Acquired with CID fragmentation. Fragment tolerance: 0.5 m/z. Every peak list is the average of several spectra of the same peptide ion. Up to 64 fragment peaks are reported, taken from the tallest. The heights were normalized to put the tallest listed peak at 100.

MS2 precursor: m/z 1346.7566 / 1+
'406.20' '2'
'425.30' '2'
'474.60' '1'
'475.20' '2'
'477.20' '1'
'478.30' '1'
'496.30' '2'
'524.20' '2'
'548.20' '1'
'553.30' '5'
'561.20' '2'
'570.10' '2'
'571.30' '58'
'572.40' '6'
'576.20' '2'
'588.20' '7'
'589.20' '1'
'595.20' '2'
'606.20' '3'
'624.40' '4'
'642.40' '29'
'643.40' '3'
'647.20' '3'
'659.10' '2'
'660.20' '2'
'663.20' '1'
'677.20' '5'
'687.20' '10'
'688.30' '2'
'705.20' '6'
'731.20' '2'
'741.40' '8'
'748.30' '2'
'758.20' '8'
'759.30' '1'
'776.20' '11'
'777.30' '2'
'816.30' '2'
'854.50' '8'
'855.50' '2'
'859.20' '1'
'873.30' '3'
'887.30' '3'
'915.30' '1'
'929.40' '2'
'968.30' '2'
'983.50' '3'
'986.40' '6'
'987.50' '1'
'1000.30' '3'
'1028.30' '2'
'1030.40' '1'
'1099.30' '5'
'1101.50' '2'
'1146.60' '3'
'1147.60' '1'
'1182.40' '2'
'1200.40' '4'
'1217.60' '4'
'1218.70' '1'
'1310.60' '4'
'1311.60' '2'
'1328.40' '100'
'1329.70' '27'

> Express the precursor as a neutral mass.
A neutral mass of 1345.749 Da follows from (m/z − 1.00728) × 1.

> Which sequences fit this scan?
EAYELVAPILTK
Certainty: very high, 99%

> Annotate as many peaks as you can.
571.30 y5; 572.40 y5 isotope; 642.40 y6; 643.40 y6 isotope; 687.20 b6-H2O; 688.30 b6-H2O isotope; 741.40 y7; 776.20 b7; 777.30 b7 isotope; 854.50 y8; 855.50 y8 isotope; 983.50 y9; 1146.60 y10; 1147.60 y10 isotope; 1217.60 y11; 1218.70 y11 isotope; 1329.70 precursor-NH3

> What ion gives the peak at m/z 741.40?
The identity of the m/z 741.40 peak is y7: the last 7 residues (VAPILTK), charge 1+.

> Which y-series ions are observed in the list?
y5, y6, y7, y8, y9, y10 and y11.